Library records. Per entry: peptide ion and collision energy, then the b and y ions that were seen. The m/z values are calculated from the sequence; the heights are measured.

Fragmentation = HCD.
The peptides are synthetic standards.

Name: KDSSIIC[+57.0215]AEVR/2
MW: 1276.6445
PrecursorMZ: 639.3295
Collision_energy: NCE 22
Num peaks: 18
175.119 121 y1
244.129 289 b2
274.187 804 y2
331.161 115 b3
403.230 38 y3
418.193 58 b4
474.267 86 y4
531.277 386 b5
634.298 520 y5
644.361 276 b6
747.382 742 y6
804.392 53 b7
860.466 192 y7
947.498 220 y8
1004.472 573 b9
1034.530 613 y9
1103.540 108 b10
1149.557 999 y10

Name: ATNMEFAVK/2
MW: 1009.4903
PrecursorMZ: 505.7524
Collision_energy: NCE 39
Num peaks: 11
147.113 999 y1
173.092 608 b2
246.181 738 y2
287.135 134 b3
317.218 672 y3
464.287 944 y4
593.329 548 y5
694.286 14 b6
724.370 503 y6
838.413 414 y7
939.460 38 y8

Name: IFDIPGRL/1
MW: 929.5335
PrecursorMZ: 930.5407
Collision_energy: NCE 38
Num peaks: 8
261.160 160 b2
288.203 26 y2
376.187 640 b3
442.277 999 y4
555.361 856 y5
670.388 35 y6
799.446 42 b7
817.457 586 y7

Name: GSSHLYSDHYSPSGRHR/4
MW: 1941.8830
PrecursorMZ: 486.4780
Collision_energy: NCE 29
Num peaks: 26
145.061 44 b2
175.119 163 y1
312.178 32 y2
355.196 50 y6²⁺
366.185 227 y9³⁺
369.152 57 b4
398.712 217 y7²⁺
404.527 20 y10³⁺
433.538 35 y11³⁺
480.244 600 y8²⁺
482.236 999 b5
487.892 169 y12³⁺
492.712 118 b9²⁺
525.587 237 y13³⁺
548.773 82 y9²⁺
571.273 161 y14³⁺
574.244 45 b10²⁺
590.264 94 b16³⁺
600.284 156 y15³⁺
606.287 50 y10²⁺
629.294 38 y16³⁺
649.803 70 y11²⁺
731.335 80 y12²⁺
732.331 29 b7
787.877 50 y13²⁺
847.358 83 b8

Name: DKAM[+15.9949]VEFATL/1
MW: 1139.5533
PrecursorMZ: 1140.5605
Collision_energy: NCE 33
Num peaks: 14
233.150 123 y2
244.129 302 b2
315.166 524 b3
451.255 68 y4
462.202 999 b4
561.270 919 b5
580.298 104 y5
679.366 38 y6
690.313 692 b6
826.401 132 y7
837.381 420 b7
908.418 450 b8
1009.466 197 b9
1025.534 85 y9

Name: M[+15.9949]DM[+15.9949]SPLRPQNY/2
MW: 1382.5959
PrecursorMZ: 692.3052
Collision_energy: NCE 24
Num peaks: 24
182.081 30 y1
263.070 151 b2
296.124 157 y2
410.105 202 b3
424.183 19 y3
432.191 12 b7²⁺
444.240 8 y7²⁺
497.137 269 b4
521.235 916 y4
544.747 82 b9²⁺
561.274 45 y9²⁺
594.190 9 b5
601.768 385 b10²⁺
677.337 356 y5
707.274 140 b6
790.421 44 y6
863.375 999 b7
887.473 643 y7
960.428 15 b8
974.505 341 y8
1088.486 189 b9
1121.541 117 y9
1202.529 14 b10
1236.568 52 y10

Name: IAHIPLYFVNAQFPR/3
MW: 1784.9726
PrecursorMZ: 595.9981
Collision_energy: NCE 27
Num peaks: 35
175.119 33 y1
185.128 3 b2
210.124 4 y3²⁺
266.666 11 b5²⁺
272.172 156 y2
274.153 13 y4²⁺
309.672 17 y5²⁺
322.187 163 b3
366.693 51 y6²⁺
404.739 63 b7²⁺
416.227 38 y7²⁺
419.240 254 y3
435.271 251 b4
478.274 180 b8²⁺
489.761 26 y8²⁺
527.808 49 b9²⁺
532.324 44 b5
547.299 345 y4
584.829 22 b10²⁺
618.336 354 y5
620.348 84 b11²⁺
645.408 188 b6
676.362 10 y11²⁺
684.377 3 b12²⁺
732.379 999 y6
757.911 4 b13²⁺
806.438 5 b14²⁺
808.472 378 b7
831.447 267 y7
955.540 414 b8
978.516 79 y8
1054.608 63 b9
1141.579 12 y9
1168.651 12 b10
1239.688 8 b11

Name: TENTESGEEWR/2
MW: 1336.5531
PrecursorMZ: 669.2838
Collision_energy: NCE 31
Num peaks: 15
175.119 225 y1
231.098 542 b2
345.140 131 b3
361.198 245 y2
382.172 9 y6²⁺
446.188 52 b4
490.241 158 y3
497.217 12 y8²⁺
619.283 75 y4
676.305 381 y5
763.337 999 y6
892.380 531 y7
993.427 411 y8
1107.470 716 y9
1236.513 16 y10

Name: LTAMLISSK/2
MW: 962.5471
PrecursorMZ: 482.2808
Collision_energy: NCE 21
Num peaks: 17
147.113 9 y1
215.139 492 b2
234.145 16 y2
286.176 26 b3
321.177 90 y3
339.696 2 y6²⁺
375.215 27 y7²⁺
417.217 40 b4
425.739 41 y8²⁺
434.261 103 y4
530.301 39 b5
547.345 144 y5
643.385 20 b6
678.385 196 y6
730.417 2 b7
749.423 999 y7
850.470 282 y8